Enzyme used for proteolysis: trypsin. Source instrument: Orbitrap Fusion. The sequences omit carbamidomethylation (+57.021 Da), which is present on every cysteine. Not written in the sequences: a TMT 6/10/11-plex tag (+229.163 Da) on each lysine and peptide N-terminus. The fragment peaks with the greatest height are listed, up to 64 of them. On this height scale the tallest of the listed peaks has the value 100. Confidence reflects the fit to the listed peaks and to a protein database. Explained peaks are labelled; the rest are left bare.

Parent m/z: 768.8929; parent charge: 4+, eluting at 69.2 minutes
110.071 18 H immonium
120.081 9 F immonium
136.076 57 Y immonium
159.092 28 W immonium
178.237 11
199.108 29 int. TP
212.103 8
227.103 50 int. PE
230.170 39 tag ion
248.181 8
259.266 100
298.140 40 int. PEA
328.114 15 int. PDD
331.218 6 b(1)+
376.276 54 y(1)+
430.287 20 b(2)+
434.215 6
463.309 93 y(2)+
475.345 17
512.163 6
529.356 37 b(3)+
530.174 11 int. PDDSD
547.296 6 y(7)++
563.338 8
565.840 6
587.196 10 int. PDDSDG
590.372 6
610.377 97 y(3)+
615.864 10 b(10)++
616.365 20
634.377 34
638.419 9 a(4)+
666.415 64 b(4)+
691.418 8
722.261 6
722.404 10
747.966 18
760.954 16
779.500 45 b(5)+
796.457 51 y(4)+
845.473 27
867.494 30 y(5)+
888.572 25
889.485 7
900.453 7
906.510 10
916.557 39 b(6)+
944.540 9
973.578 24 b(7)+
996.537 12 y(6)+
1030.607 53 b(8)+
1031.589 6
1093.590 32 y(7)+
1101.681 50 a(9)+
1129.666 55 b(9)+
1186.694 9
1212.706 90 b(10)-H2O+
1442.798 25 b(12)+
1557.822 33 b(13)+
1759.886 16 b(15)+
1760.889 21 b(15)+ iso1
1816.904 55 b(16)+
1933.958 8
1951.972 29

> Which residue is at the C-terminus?
Lysine [K].

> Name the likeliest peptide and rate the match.
1. TVVHLHGGVTPDDSDGYPEAWFSK, confident, 99%
Likely interfering peptide: FVSAPNVSQELNTTDVK (3+, m/z 769.76): 475.345 -> y(2)+; 563.338 -> b(3)+; 590.372 -> y(3)+; 634.377 -> b(4)+; 691.418 -> y(4)+; 845.473 -> b(6)+; 906.510 -> y(6)+; 944.540 -> b(7)+